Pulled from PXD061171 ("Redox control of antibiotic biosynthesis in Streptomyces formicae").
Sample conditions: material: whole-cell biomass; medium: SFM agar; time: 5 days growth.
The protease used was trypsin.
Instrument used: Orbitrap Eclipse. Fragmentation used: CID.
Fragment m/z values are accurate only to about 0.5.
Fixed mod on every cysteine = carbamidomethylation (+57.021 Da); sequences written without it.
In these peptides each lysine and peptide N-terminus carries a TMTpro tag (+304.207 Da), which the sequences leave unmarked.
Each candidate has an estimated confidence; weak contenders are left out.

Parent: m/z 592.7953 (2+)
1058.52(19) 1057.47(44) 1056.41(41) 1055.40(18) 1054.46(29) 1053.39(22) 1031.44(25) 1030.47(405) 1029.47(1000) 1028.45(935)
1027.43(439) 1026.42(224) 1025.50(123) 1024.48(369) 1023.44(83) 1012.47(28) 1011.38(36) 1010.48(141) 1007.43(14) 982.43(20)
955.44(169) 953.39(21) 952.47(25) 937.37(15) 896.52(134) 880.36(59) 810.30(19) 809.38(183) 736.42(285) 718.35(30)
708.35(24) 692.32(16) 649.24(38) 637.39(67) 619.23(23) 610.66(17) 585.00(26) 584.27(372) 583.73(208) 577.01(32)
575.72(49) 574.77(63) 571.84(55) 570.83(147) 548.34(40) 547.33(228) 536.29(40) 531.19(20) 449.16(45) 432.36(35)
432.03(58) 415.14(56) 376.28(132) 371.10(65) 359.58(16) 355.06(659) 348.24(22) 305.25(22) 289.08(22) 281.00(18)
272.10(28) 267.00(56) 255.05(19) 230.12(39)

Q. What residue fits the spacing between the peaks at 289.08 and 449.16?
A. The two peaks differ by 160.08; this matches cysteine (C) with carbamidomethylation, residue mass 160.03.

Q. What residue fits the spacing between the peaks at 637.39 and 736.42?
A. With a residue mass of 99.07, valine (V) matches the gap of 99.03.

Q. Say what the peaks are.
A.
- 289.08: y2 +NR
- 449.16: y3 +C
- 809.38: y6 +CTV
- 376.28: b1 +A
- 536.29: b2 +C
- 637.39: b3 +T
- 736.42: b4 +V
- 896.52: b5 +C
- 1010.48: b6 +N
- 272.10: y2-NH3
- 718.35: b4-H2O
- 348.24: a1
- 583.73: p-H2O 2+
- 810.30: y6 iso1
- 1011.38: b6 iso1

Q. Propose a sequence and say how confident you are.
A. ACTVCNR
P(correct): 99%

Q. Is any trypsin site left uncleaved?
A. None present.

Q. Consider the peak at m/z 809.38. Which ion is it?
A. m/z 809.38 corresponds to y6, i.e. the last 6 residues (CTVCNR), charge 1+.

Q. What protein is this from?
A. Putative Zinc-containing dehydrogenase (KY5_6962, A0A291QJI8), residues 82 to 88.